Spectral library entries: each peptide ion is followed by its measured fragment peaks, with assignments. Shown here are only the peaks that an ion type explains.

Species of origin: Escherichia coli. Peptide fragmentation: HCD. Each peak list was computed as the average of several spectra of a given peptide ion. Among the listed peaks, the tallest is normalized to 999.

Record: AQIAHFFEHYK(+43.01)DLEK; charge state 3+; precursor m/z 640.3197
Mz 136.076 Int 460 imm. Y
Mz 147.113 Int 370 y1
Mz 172.108 Int 104 a2
Mz 181.108 Int 92 internal AH-CO
Mz 183.076 Int 442 b2-NH3
Mz 200.103 Int 999 b2
Mz 209.103 Int 334 internal AH
Mz 257.139 Int 93 internal HF-CO
Mz 258.144 Int 141 y2-H2O
Mz 276.155 Int 99 y2
Mz 277.118 Int 44 internal FE
Mz 285.134 Int 146 internal HF
Mz 313.187 Int 158 b3
Mz 322.187 Int 205 internal IAH
Mz 356.171 Int 89 internal AHF
Mz 389.238 Int 160 y3
Mz 469.256 Int 46 internal IAHF
Mz 504.263 Int 85 y4
Mz 699.345 Int 77 b11-H2O(2+)
Mz 944.463 Int 75 b8
Mz 1397.675 Int 149 b11-H2O
Conf.: almost certain

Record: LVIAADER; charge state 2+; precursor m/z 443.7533
Mz 157.134 Int 67 internal IA-CO
Mz 158.093 Int 58 y1-NH3
Mz 175.119 Int 300 y1
Mz 185.129 Int 78 internal IA
Mz 185.165 Int 890 a2
Mz 213.160 Int 367 b2
Mz 258.110 Int 38 internal AAD
Mz 287.134 Int 40 y2-NH3
Mz 304.161 Int 999 y2
Mz 419.189 Int 58 y3
Mz 490.227 Int 152 y4
Mz 561.263 Int 479 y5
Mz 674.347 Int 828 y6
Mz 773.417 Int 77 y7
Mz 774.432 Int 61 y7 iso1
Conf.: almost certain